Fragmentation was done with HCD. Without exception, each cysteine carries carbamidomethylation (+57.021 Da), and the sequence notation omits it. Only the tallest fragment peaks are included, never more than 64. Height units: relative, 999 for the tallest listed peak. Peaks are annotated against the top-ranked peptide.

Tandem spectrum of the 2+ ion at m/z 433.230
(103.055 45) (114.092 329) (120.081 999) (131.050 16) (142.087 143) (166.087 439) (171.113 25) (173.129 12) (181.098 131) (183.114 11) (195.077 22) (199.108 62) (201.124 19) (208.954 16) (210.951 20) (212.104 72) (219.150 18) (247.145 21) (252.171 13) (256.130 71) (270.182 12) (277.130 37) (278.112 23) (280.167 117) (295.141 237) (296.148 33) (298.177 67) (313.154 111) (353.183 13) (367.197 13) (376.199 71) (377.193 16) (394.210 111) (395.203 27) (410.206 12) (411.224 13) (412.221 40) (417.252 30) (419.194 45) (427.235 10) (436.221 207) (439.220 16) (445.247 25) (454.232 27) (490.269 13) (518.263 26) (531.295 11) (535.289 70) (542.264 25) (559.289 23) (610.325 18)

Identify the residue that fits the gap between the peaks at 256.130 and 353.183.
The peaks are 97.053 apart, matching proline (P) with residue mass 97.053.

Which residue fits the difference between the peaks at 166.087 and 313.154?
gap=147.067; residue=phenylalanine (F); residue mass=147.068

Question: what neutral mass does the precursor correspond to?
From (m/z − 1.00728) × 2 we get 864.445 Da.

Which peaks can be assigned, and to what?
y1 = 166.087, y2 = 313.154, y3 = 412.221, y5 = 610.325, b1 = 142.087, b2 = 256.130, b3 = 353.183, b4 = 454.232, b4-18 = 436.221, b5-18 = 535.289, a1 = 114.092, internal PT-28 = 171.113, internal TV-28 = 173.129, internal PT-18 = 181.098, internal TV-18 = 183.114, internal PT = 199.108, internal TV = 201.124, internal NP = 212.104, internal VF-28 = 219.150, internal VF = 247.145, internal PTV-18 = 280.167, internal PTV = 298.177, internal PTVF = 445.247, immonium F = 120.081

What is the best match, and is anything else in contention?
[Acetyl]-VNPTVFF - very high, 99%